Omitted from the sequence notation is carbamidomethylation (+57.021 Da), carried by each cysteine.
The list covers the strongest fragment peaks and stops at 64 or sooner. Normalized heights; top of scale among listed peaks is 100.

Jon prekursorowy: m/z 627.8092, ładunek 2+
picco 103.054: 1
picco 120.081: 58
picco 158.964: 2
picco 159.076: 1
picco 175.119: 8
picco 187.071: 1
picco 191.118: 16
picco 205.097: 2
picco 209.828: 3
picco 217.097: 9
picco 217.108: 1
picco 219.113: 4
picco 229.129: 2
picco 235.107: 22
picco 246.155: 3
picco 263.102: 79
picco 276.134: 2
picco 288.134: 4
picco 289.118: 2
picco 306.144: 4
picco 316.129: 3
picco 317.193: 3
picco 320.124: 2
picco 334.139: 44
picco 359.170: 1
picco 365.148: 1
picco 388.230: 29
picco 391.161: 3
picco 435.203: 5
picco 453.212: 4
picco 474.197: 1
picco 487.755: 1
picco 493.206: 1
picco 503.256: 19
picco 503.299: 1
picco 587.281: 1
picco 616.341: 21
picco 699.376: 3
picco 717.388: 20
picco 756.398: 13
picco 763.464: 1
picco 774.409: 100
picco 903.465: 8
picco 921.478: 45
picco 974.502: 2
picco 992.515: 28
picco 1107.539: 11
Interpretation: FDAFGTLDAAAR
Estimated probability: 0.99
Mods: none | Chemical formula: C56H83N15O18 | Error: -0.2 ppm | Bond coverage: 11 of 11 | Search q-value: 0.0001 | Species: Candidatus Nitrosocaldus | Order taken from the database: none
Fragment assignments: 120.081 -> imm. F | 159.076 -> internal-GT | 175.119 -> y1 | 187.071 -> internal-DA | 191.118 -> internal-AF-28 | 205.097 -> internal-FG | 219.113 -> internal-AF | 229.129 -> y2-17 | 235.107 -> a2 | 246.155 -> y2 | 263.102 -> b2 | 276.134 -> internal-AFG | 306.144 -> a3 | 316.129 -> b3-18 | 317.193 -> y3 | 334.139 -> b3 | 388.230 -> y4 | 391.161 -> internal-DAFG | 487.755 -> y10-18^2 | 503.256 -> y5 | 616.341 -> y6 | 699.376 -> y7-18 | 717.388 -> y7 | 756.398 -> y8-18 | 774.409 -> y8 | 903.465 -> y9-18 | 921.478 -> y9 | 974.502 -> y10-18 | 992.515 -> y10 | 1107.539 -> y11

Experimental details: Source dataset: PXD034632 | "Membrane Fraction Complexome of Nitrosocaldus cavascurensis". The analysed material came from Candidatus Nitrosocaldus cavascurensis. Recorded for this sample: material: cell membrane fraction; medium: freshwater medium with 1 mM ammonium chloride and 1 mM pyruvate; setting: bioreactor batch culture at 68 °C, pH 7.0; extract: n-dodecyl-beta-D-maltoside solubilized membrane proteins, blue-native PAGE gel bands. The digestion used trypsin. Acquired on Q Exactive HF. Multiply charged fragments may be listed at their singly charged m/z, since the data were charge-deconvoluted.